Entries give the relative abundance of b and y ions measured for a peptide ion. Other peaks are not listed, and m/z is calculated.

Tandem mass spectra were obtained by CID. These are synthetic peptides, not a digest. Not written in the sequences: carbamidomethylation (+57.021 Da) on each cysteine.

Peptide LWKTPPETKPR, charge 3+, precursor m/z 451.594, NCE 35
136.589 / 1 = y2++
175.119 / 2 = y1
200.637 / 1 = y3++
214.636 / 1 = b3++
251.161 / 35 = y4++
265.160 / 1 = b4++
272.172 / 45 = y2
300.171 / 42 = b2
313.687 / 1 = b5++
362.213 / 2 = b6++
364.208 / 12 = y6++
400.267 / 4 = y3
412.735 / 83 = y7++
426.734 / 4 = b7++
428.266 / 5 = b3
463.259 / 40 = y8++
477.258 / 1 = b8++
501.314 / 14 = y4
527.306 / 100 = y9++
529.313 / 9 = b4
541.306 / 1 = b9++
589.832 / 2 = b10++
620.346 / 38 = y10++
626.366 / 2 = b5
630.357 / 7 = y5
723.419 / 1 = b6
727.410 / 12 = y6
824.462 / 14 = y7
852.461 / 8 = b7
925.510 / 4 = y8
953.509 / 1 = b8

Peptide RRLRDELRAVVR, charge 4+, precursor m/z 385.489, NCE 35
137.597 / 1 = y2++
157.108 / 2 = b2++
175.119 / 10 = y1
187.132 / 1 = y3++
213.650 / 1 = b3++
233.145 / 4 = b5+++
238.498 / 1 = y6+++
274.187 / 10 = y2
276.160 / 1 = b6+++
281.512 / 1 = y7+++
291.701 / 8 = b4++
300.701 / 14 = y5++
313.210 / 2 = b2
313.854 / 1 = b7+++
319.854 / 2 = y8+++
349.214 / 24 = b5++
357.243 / 100 = y6++
373.256 / 5 = y3
389.567 / 1 = b9+++
409.582 / 3 = y10+++
413.736 / 6 = b6++
421.764 / 21 = y7++
422.590 / 11 = b10+++
426.294 / 2 = b3
444.293 / 8 = y4
455.613 / 3 = b11+++
461.616 / 8 = y11+++
470.278 / 3 = b7++
479.277 / 12 = y8++
548.328 / 1 = b8++
557.328 / 1 = y9++
582.395 / 1 = b4
600.394 / 1 = y5
633.381 / 1 = b10++
682.915 / 1 = b11++
691.921 / 1 = y11++
697.422 / 1 = b5
713.478 / 1 = y6
826.464 / 1 = b6
842.521 / 1 = y7
939.548 / 1 = b7
957.548 / 1 = y8

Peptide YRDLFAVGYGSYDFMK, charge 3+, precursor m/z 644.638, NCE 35
213.114 / 1 = y3++
218.103 / 1 = b3++
274.645 / 1 = b4++
278.153 / 1 = y2
320.172 / 1 = b2
348.179 / 1 = b5++
352.160 / 1 = y5++
383.698 / 2 = b6++
424.186 / 2 = y7++
425.222 / 3 = y3
433.232 / 7 = b7++
435.199 / 2 = b3
461.743 / 10 = b8++
505.718 / 8 = y8++
534.229 / 11 = y9++
540.249 / 4 = y4
543.274 / 17 = b9++
548.283 / 8 = b4
571.785 / 14 = b10++
583.763 / 100 = y10++
615.301 / 10 = b11++
619.282 / 8 = y11++
692.816 / 2 = y12++
695.351 / 3 = b5
696.833 / 3 = b12++
703.312 / 7 = y5
749.358 / 2 = y13++
754.346 / 3 = b13++
766.388 / 10 = b6
790.344 / 10 = y6
806.871 / 1 = y14++
827.880 / 3 = b14++
847.365 / 22 = y7
865.457 / 9 = b7
884.922 / 4 = y15++
893.401 / 8 = b15++
922.478 / 5 = b8
1010.429 / 6 = y8
1067.450 / 6 = y9
1085.542 / 2 = b9
1142.563 / 3 = b10
1166.519 / 1 = y10
1229.595 / 1 = b11

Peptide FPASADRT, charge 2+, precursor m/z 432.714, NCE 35
231.619 / 1 = y4++
245.128 / 16 = b2
275.135 / 1 = y5++
276.167 / 4 = y2
310.654 / 1 = y6++
316.166 / 8 = b3
359.180 / 100 = y7++
373.185 / 4 = b7++
391.194 / 4 = y3
403.198 / 3 = b4
462.231 / 10 = y4
474.235 / 1 = b5
549.263 / 26 = y5
589.262 / 2 = b6
620.300 / 54 = y6
717.353 / 8 = y7
745.363 / 1 = b7

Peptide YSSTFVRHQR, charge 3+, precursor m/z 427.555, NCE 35
175.119 / 1 = y1
220.622 / 1 = y3++
251.103 / 16 = b2
298.672 / 1 = y4++
303.178 / 1 = y2
338.135 / 25 = b3
348.207 / 3 = y5++
421.214 / 2 = b7++
421.741 / 14 = y6++
439.182 / 1 = b4
440.236 / 1 = y3
472.265 / 9 = y7++
489.743 / 1 = b8++
515.781 / 97 = y8++
553.773 / 1 = b9++
559.297 / 100 = y9++
586.251 / 1 = b5
596.338 / 1 = y4
685.319 / 1 = b6
695.406 / 1 = y5
841.420 / 1 = b7